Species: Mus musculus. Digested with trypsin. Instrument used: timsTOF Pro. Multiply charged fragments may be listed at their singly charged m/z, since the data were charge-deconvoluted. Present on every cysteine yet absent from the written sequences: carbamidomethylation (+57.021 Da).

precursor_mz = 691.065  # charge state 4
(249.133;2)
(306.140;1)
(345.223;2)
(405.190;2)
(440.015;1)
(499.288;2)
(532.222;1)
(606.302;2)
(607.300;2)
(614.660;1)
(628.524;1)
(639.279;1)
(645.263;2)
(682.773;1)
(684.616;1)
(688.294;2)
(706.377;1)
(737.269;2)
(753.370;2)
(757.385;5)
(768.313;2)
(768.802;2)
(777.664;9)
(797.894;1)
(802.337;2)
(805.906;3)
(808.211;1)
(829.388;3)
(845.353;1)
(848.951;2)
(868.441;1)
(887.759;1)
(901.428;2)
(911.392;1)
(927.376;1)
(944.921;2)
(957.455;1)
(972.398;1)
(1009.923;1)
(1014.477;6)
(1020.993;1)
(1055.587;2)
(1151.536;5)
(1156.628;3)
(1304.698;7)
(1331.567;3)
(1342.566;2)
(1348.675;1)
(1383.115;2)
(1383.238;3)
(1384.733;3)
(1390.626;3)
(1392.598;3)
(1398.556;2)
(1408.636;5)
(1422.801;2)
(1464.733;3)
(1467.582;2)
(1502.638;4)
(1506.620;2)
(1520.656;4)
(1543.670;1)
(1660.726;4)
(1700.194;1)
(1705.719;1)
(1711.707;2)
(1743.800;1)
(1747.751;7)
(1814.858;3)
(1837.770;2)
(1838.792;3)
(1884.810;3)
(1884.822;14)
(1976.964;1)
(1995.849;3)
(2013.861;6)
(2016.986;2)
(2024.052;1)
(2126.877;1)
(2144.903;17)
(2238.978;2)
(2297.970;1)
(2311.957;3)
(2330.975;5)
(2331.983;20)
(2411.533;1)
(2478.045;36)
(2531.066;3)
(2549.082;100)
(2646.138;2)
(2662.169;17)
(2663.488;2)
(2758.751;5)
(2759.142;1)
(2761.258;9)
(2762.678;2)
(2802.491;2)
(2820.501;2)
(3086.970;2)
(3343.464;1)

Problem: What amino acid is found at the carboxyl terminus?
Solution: Arginine, i.e. R.

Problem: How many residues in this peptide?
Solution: 23 amino acid residues.

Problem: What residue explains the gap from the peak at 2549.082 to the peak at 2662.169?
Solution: The peaks are 113.087 apart, matching leucine or isoleucine (L/I) with residue mass 113.084.

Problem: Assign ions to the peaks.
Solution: 345.223 y3+; 606.302 y5+; 753.370 y6+; 957.455 y8+; 1151.536 y10+; 1408.636 y12+; 1660.726 y14+; 1884.822 y16+; 2013.861 y17+; 2144.903 y18+; 2330.975 y19+; 777.664 y19+++; 2478.045 y20+; 2549.082 y21+; 2662.169 y22+; 1014.477 b8+; 1747.751 b14+; 1390.626 y12-H2O+; 1995.849 y17-H2O+; 2126.877 y18-H2O+; 2531.066 y21-H2O+; 2238.978 b19-H2O+; 405.190 internal AFW

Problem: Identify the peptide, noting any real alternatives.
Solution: VIAFWMEHSHDQEHGGFFTCLGR (confident, 99%)

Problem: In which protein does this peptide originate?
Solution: N-acylglucosamine 2-epimerase (Renbp, P82343), residues 22 to 44.

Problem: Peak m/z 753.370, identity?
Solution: That's y6+ at m/z 753.370, in other words the last 6 residues (FTCLGR), charge 1+.